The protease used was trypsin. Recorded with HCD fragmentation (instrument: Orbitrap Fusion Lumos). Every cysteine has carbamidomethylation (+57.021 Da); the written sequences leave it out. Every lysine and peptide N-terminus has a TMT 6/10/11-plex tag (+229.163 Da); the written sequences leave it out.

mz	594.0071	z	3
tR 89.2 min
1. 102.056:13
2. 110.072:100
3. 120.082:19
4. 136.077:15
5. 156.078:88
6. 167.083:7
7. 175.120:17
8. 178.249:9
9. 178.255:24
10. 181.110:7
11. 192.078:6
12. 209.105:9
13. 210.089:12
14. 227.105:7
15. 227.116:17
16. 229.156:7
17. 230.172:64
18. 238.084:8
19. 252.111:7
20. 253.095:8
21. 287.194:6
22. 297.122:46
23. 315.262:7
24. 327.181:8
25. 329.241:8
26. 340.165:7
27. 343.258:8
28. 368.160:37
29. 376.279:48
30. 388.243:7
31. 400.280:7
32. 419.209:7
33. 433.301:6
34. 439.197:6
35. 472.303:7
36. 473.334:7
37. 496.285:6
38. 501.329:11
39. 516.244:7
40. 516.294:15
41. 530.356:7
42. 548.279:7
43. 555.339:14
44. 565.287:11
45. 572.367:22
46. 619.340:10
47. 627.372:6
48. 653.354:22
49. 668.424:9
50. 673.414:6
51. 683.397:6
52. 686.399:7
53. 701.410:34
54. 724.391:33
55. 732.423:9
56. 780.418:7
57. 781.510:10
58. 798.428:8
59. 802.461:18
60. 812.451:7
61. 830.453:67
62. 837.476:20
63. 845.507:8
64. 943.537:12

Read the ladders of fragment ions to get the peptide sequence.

In neutral form, the 3+ precursor at m/z 594.0071 has a mass of 1778.999 Da.

y series, C-terminal end first, starting from the mass of water plus a proton (19.018):
y1 175.120: +156.102 = R
y 516.294: +341.174 = a stretch of undetermined residues
y 653.354: +137.060 = H
y 724.391: +71.037 = A
y 837.476: +113.085 = L/I
What is left from the last y ion to MH+: 942.53 = a stretch of undetermined residues

The b series is read from the N-terminus and starts from a proton (1.007):
b1 287.194: +286.187 = G with the terminal +229.16
b2 400.280: +113.086 = L/I
b3 501.329: +101.049 = T
b4 572.367: +71.038 = A
b5 701.410: +129.043 = E
b6 830.453: +129.043 = E
b7 943.537: +113.084 = L/I

So far the sequence reads GLTAEELLAH{341.174}R, with masses in place of the unread parts. Mass does not tell L from I, so L stands for either.

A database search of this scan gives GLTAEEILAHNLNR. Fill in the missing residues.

- NLN: calculated 341.170, observed 341.174
Whole peptide: calculated 1778.984 Da, measured 1778.999.

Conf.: very strong
Marked peaks:
m/z 102.056: immonium E
m/z 110.072: immonium H
m/z 175.120: y(1)+
m/z 230.172: tag ion
m/z 287.194: b(1)+
m/z 327.181: y(5)++
m/z 400.280: b(2)+
m/z 473.334: a(3)+
m/z 501.329: b(3)+
m/z 516.294: y(4)+
m/z 572.367: b(4)+
m/z 653.354: y(5)+
m/z 673.414: a(5)+
m/z 683.397: b(5)-H2O+
m/z 701.410: b(5)+
m/z 724.391: y(6)+
m/z 802.461: a(6)+
m/z 830.453: b(6)+
m/z 837.476: y(7)+
m/z 943.537: b(7)+